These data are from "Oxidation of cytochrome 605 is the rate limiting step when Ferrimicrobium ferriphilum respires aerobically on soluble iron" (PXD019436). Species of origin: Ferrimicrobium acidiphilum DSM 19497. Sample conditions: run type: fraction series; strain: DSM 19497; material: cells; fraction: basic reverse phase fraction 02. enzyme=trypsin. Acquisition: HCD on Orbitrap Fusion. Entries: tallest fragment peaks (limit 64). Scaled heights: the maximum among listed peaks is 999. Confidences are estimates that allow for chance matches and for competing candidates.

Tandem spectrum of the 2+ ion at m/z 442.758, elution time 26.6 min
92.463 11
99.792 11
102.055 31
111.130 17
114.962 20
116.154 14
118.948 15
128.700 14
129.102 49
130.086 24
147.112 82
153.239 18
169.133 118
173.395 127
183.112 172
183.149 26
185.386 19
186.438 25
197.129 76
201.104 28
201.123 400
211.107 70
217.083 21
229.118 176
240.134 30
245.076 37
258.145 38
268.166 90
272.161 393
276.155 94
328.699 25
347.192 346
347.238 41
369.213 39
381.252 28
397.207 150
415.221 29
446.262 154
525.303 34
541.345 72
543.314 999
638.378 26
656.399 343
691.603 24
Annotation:
147.112 y1 +K
276.155 y2 +E
347.192 y3 +A
446.262 y4 +V
543.314 y5 +P
272.161 y5^2
656.399 y6 +L
328.699 y6^2
229.118 b2 +EV
129.102 y1-H2O
130.086 y1-NH3
258.145 y2-H2O
525.303 y5-H2O
211.107 b2-H2O
102.055 a1
201.123 a2
169.133 internal PV-CO
197.129 internal PV
268.166 internal PVA
381.252 internal LPVA
397.207 internal PVAE
Suggested sequence: EVLPVAEK
Estimated confidence: high
Modified residues: none
Explained intensity: 82%
Cleavages seen: 6 of 7
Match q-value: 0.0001
Order taken from the database: E1-V2